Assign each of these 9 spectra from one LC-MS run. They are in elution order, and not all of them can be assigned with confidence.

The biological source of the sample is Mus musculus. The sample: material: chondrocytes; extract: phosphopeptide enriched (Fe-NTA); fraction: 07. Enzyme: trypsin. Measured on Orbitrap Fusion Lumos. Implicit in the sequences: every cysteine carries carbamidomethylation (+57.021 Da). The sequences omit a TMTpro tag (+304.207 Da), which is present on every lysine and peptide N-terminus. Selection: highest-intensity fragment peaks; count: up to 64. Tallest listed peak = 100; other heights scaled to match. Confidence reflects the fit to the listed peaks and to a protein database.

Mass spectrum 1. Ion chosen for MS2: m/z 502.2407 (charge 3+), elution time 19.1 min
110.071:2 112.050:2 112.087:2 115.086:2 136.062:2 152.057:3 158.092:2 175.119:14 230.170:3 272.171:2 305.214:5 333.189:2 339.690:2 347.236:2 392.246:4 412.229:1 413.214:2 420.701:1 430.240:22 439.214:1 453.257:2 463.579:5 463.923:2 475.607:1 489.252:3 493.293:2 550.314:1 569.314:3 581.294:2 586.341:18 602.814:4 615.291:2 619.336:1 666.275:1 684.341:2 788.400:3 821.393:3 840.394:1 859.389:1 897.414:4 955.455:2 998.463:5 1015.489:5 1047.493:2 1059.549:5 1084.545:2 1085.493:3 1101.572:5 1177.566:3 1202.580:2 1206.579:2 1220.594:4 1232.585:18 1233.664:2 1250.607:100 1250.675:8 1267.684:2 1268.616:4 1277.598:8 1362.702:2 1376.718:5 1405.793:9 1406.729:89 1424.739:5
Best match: STGS(ph)SDRPSAR
Probability: 0.95
Other contenders: STGSS(ph)DRPSAR (confidence 0.05)
Error: -0.0 ppm
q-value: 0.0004
Protein: ADP-ribosylation factor GTPase-activating protein 3 (Arfgap3, Q9D8S3)
Species: Mus musculus
Order not fixed by the main ion series: S5-D6, S9-A10
Assignments (first sequence): 175.119 -> y1, 333.189 -> y3, 430.240 -> y4, 586.341 -> y5, 788.400 -> y7, 392.246 -> b1, 493.293 -> b2, 550.314 -> b3, 158.092 -> y1-NH3, 412.229 -> y4-H2O, 413.214 -> y4-NH3, 569.314 -> y5-NH3, 684.341 -> y6-NH3, 1015.489 -> y10-H3PO4, 619.336 -> b4-H3PO4, 821.393 -> b6-H3PO4, 489.252 -> b7-H3PO4²⁺, 581.294 -> b9-H3PO4²⁺, 112.087 -> immonium R-NH3, 305.214 -> cleaved tag

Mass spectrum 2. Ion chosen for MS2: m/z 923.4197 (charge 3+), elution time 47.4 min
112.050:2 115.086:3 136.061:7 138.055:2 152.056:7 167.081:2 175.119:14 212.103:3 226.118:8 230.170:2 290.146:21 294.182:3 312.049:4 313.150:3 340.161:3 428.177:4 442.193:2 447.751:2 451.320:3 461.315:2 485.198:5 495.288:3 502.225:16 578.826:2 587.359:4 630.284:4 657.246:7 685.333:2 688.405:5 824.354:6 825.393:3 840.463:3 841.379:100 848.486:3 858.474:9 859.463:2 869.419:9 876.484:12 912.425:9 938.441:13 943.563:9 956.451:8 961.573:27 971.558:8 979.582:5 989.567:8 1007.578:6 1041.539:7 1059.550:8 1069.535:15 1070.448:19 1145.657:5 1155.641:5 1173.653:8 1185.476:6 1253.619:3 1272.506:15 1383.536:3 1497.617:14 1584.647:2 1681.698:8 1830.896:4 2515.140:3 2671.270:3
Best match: RGS(ph)TTSIPSPQSDGGDPNQPDDR
Probability: 0.98
Other contenders: none
Error: +0.1 ppm
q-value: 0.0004
Protein: Nucleotidyltransferase MB21D2 (Mb21d2, Q8C525)
Species: Mus musculus
Order not fixed by the main ion series: G2-S3, T4-I7, P10-Q11, G14-D16, P17-N18, P20-D21
Assignments: 175.119 -> y1, 290.146 -> y2, 502.225 -> y4, 630.284 -> y5, 841.379 -> y7, 1070.448 -> y10, 1185.476 -> y11, 1272.506 -> y12, 1497.617 -> y14, 1584.647 -> y15, 1681.698 -> y16, 461.315 -> b1, 685.333 -> b3, 485.198 -> y4-NH3, 824.354 -> y7-NH3, 1383.536 -> y13-NH3, 587.359 -> b3-H3PO4, 294.182 -> b3-H3PO4²⁺, 688.405 -> b4-H3PO4, 869.419 -> b5-H2O, 876.484 -> b6-H3PO4, 956.451 -> b6-H2O, 989.567 -> b7-H3PO4, 1069.535 -> b7-H2O, 495.288 -> b7-H3PO4²⁺, 1173.653 -> b9-H3PO4, 1253.619 -> b9-H2O, 212.103 -> internal PN, 226.118 -> internal PQ, 313.150 -> internal SPQ, 340.161 -> internal PNQ, 428.177 -> internal PQSD

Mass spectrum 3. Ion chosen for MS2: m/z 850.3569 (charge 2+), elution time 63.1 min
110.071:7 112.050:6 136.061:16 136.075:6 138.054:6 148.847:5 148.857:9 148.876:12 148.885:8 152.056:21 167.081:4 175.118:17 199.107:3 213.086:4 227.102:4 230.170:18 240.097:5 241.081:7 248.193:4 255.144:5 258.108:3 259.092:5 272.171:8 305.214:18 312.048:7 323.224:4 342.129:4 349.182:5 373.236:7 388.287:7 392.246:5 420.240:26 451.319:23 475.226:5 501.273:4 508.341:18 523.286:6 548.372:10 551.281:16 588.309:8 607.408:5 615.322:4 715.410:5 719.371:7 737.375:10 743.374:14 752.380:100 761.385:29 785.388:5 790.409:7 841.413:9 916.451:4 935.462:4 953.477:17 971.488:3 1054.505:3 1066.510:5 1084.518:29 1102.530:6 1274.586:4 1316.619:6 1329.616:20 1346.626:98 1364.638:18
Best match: DMPAAGS(ph)LGS(ph)SSR
Probability: 0.80
Other contenders: DMPAAGS(ph)LGSSS(ph)R (confidence 0.05)
Protein: FAT atypical cadherin 1 (Fat1, A0A1L1SQU7)
Species: Mus musculus
Assignments (first sequence): 175.118 -> y1, 349.182 -> y3, 420.240 -> b1, 551.281 -> b2, 719.371 -> b4, 790.409 -> b5, 475.226 -> y5-H3PO4, 588.309 -> y6-H3PO4, 916.451 -> b7-H3PO4, 392.246 -> a1, 523.286 -> a2, 305.214 -> cleaved tag

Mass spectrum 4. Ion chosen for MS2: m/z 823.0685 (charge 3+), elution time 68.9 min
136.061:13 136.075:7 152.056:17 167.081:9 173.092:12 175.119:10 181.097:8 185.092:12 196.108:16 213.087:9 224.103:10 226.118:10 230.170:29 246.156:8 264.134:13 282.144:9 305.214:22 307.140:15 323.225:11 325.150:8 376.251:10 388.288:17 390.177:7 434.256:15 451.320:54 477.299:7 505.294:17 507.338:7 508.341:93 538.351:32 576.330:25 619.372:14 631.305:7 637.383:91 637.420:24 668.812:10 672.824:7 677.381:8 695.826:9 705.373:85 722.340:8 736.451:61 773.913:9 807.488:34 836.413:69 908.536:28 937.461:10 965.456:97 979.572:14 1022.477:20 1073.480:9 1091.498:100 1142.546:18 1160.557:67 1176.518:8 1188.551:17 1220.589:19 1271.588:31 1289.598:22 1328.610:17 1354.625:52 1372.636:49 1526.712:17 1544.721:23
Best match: EAAEMEGS(ph)PTTATAVEGK
Probability: 0.95
Other contenders: none
Error: -0.4 ppm
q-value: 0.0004
Order not fixed by the main ion series: S8-T11
Assignments: 451.320 -> y1, 508.341 -> y2, 637.383 -> y3, 736.451 -> y4, 807.488 -> y5, 908.536 -> y6, 979.572 -> y7, 434.256 -> b1, 505.294 -> b2, 576.330 -> b3, 705.373 -> b4, 836.413 -> b5, 965.456 -> b6, 1022.477 -> b7, 619.372 -> y3-H2O, 1091.498 -> b8-H3PO4, 1188.551 -> b9-H3PO4, 1289.598 -> b10-H3PO4, 477.299 -> a2, 677.381 -> a4, 937.461 -> a6, 173.092 -> internal TA, 305.214 -> cleaved tag

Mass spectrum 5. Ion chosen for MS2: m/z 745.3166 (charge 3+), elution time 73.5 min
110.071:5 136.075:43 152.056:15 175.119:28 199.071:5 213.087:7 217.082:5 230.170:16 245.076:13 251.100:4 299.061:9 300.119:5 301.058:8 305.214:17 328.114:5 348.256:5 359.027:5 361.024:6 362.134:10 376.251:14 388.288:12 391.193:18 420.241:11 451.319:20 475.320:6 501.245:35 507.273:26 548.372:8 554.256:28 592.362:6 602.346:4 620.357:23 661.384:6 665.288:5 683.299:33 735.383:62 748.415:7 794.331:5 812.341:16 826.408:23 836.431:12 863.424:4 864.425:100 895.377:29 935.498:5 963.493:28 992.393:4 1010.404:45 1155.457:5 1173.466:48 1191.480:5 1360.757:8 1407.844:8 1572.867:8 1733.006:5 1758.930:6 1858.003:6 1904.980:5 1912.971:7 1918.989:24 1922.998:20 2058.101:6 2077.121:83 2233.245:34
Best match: DSIDEVYDT(ph)EEYSER
Probability: 0.99
Other contenders: none
Error: +0.3 ppm
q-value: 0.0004
Protein: CD109 antigen (Cd109, Q8R422)
Species: Mus musculus
Order not fixed by the main ion series: Y7-T9, S13-E14
Assignments: 175.119 -> y1, 391.193 -> y3, 554.256 -> y4, 683.299 -> y5, 812.341 -> y6, 420.241 -> b1, 507.273 -> b2, 620.357 -> b3, 735.383 -> b4, 864.425 -> b5, 963.493 -> b6, 665.288 -> y5-H2O, 794.331 -> y6-H2O, 895.377 -> y7-H3PO4, 1010.404 -> y8-H3PO4, 1173.466 -> y9-H3PO4, 602.346 -> b3-H2O, 592.362 -> a3, 836.431 -> a5, 935.498 -> a6, 199.071 -> internal SE-H2O, 217.082 -> internal SE, 245.076 -> internal DE, 251.100 -> internal YS, 136.075 -> immonium Y, 305.214 -> cleaved tag
Likely also present: AVGESVQKPLDYYR (3+, m/z 745.09): 475.320 -> b2, 501.245 -> y3, 661.384 -> b4, 748.415 -> b5, 826.408 -> y6, 1407.844 -> b8, 1572.867 -> y10, 1733.006 -> b11, 1758.930 -> y12, 1858.003 -> y13

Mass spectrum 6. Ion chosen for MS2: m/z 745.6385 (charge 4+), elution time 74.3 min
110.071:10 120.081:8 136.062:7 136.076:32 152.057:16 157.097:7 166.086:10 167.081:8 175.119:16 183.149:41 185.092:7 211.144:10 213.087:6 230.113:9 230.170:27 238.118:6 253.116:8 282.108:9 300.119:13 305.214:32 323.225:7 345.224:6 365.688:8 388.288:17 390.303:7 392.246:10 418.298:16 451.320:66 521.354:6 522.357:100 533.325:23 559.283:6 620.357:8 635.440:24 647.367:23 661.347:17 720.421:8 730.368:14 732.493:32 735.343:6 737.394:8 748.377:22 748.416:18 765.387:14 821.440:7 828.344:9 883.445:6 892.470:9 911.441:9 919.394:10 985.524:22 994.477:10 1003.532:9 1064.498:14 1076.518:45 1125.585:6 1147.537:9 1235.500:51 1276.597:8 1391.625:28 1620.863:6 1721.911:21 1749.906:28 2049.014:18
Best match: LDNTPASPPRS(ph)PTEPSDTPIAK
Probability: 0.55
Other contenders: LDNTPAS(ph)PPRSPTEPSDTPIAK (confidence 0.15); LDNTPASPPRSPTEPSDT(ph)PIAK (confidence 0.10); LDNTPASPPRSPT(ph)EPSDTPIAK (confidence 0.10)
Protein: Transforming acidic coiled-coil-containing protein 2 (Tacc2, Q9JJG0)
Species: Mus musculus
Assignments (first sequence): 451.320 -> y1, 522.357 -> y2, 635.440 -> y3, 732.493 -> y4, 418.298 -> b1, 533.325 -> b2, 647.367 -> b3, 748.416 -> b4, 1003.532 -> b7, 883.445 -> y13-NH3²⁺, 985.524 -> b7-H2O, 1620.863 -> b13-H3PO4, 1749.906 -> b14-H3PO4, 2049.014 -> b17-H3PO4, 390.303 -> a1, 720.421 -> a4, 282.108 -> internal PSD-H2O, 300.119 -> internal PSD, 305.214 -> cleaved tag

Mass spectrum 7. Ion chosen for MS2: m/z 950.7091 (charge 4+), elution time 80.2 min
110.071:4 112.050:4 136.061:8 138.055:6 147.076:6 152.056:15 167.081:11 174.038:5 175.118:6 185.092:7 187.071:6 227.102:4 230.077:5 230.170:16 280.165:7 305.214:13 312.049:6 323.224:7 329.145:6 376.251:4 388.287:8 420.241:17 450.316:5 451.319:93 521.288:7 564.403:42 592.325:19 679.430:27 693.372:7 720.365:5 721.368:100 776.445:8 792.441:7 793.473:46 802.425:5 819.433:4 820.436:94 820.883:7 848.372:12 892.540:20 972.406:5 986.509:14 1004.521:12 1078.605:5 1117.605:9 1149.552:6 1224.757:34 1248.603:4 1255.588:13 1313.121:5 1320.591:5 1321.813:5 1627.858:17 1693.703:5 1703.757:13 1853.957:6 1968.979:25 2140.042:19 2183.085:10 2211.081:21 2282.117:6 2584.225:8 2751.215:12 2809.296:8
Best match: DTAEVPSLPEQRPEDGNAASS(ph)GEGEVNDIK
Probability: 0.50
Other contenders: DTAEVPSLPEQRPEDGNAAS(ph)SGEGEVNDIK (confidence 0.45)
Protein: Nucleolar and spindle-associated protein 1 (Nusap1, Q9ERH4)
Species: Mus musculus
Assignments (first sequence): 451.319 -> y1, 564.403 -> y2, 679.430 -> y3, 793.473 -> y4, 892.540 -> y5, 1078.605 -> y7, 420.241 -> b1, 521.288 -> b2, 592.325 -> b3, 721.368 -> b4, 820.436 -> b5, 1004.521 -> b7, 1117.605 -> b8, 1627.858 -> b12, 1853.957 -> b14, 1968.979 -> b15, 2140.042 -> b17, 2211.081 -> b18, 2282.117 -> b19, 776.445 -> y4-NH3, 802.425 -> b5-H2O, 986.509 -> b7-H2O, 693.372 -> a4, 792.441 -> a5, 2183.085 -> a18, 167.081 -> internal PS-H2O, 185.092 -> internal PS, 187.071 -> internal GE, 227.102 -> internal PE, 230.077 -> internal ND, 329.145 -> internal VND, 305.214 -> cleaved tag

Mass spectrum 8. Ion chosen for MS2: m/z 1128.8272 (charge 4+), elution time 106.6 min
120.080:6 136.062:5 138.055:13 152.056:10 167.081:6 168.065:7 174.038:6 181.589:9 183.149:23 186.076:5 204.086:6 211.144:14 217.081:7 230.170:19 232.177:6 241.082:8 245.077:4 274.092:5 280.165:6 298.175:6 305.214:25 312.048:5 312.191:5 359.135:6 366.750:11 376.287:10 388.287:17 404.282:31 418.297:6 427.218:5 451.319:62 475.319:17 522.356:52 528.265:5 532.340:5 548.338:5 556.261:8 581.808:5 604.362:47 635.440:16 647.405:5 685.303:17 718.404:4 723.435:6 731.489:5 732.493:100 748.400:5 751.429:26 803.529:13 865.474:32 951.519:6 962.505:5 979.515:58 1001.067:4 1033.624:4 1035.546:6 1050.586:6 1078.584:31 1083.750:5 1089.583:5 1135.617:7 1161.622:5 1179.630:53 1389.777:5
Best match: VAEFNNVTPLSEEEVTSVKDMS(ph)PSAETEAPLAK
Probability: 0.50
Other contenders: VAEFNNVTPLSEEEVTSVKDMSPS(ph)AETEAPLAK (confidence 0.10); VAEFNNVTPLSEEEVTS(ph)VKDMSPSAETEAPLAK (confidence 0.10); VAEFNNVTPLS(ph)EEEVTSVKDMSPSAETEAPLAK (confidence 0.10)
Assignments (first sequence): 451.319 -> y1, 522.356 -> y2, 635.440 -> y3, 732.493 -> y4, 366.750 -> y4²⁺, 803.529 -> y5, 1033.624 -> y7, 404.282 -> b1, 475.319 -> b2, 604.362 -> b3, 751.429 -> b4, 865.474 -> b5, 979.515 -> b6, 1078.584 -> b7, 1179.630 -> b8, 1389.777 -> b10, 1161.622 -> b8-H2O, 376.287 -> a1, 723.435 -> a4, 951.519 -> a6, 1050.586 -> a7, 183.149 -> internal PL-CO, 211.144 -> internal PL, 217.081 -> internal SE, 280.165 -> internal VTP-H2O, 298.175 -> internal VTP, 312.191 -> internal TPL, 427.218 -> internal PLSE, 548.338 -> internal KD, 556.261 -> internal PLSEE, 647.405 -> internal VKD, 685.303 -> internal PLSEEE, 120.080 -> immonium F, 305.214 -> cleaved tag

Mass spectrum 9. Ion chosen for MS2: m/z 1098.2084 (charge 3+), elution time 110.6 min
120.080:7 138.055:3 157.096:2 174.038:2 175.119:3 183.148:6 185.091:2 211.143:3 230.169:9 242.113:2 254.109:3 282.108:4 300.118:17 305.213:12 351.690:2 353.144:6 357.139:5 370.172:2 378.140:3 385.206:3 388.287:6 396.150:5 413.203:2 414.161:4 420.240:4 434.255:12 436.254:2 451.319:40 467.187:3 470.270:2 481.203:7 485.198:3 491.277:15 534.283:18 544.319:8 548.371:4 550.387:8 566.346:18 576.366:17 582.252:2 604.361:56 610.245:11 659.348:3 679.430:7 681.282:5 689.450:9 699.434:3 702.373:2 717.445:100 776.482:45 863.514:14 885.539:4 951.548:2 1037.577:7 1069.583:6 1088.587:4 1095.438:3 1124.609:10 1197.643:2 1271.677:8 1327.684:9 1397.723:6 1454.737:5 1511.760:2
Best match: EGLLPAS(ph)DQEAGGPSDIFSSSSPLDK
Probability: 0.98
Other contenders: none
Error: -0.3 ppm
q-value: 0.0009
Protein: WASH complex subunit 2 (Washc2, Q6PGL7)
Species: Mus musculus
Order not fixed by the main ion series: P5-A6, S7-I17
Assignments: 451.319 -> y1, 566.346 -> y2, 679.430 -> y3, 776.482 -> y4, 863.514 -> y5, 1037.577 -> y7, 1124.609 -> y8, 1271.677 -> y9, 434.255 -> b1, 491.277 -> b2, 604.361 -> b3, 717.445 -> b4, 885.539 -> b6, 699.434 -> b4-H2O, 1069.583 -> b8-H3PO4, 1197.643 -> b9-H3PO4, 1397.723 -> b11-H3PO4, 1454.737 -> b12-H3PO4, 1511.760 -> b13-H3PO4, 576.366 -> a3, 689.450 -> a4, 157.096 -> internal PS-CO, 183.148 -> internal LP-CO, 185.091 -> internal PS, 211.143 -> internal LP, 242.113 -> internal GPS, 282.108 -> internal PSD-H2O, 300.118 -> internal PSD, 357.139 -> internal GPSD, 385.206 -> internal SSPL, 413.203 -> internal PSDI, 120.080 -> immonium F, 305.213 -> cleaved tag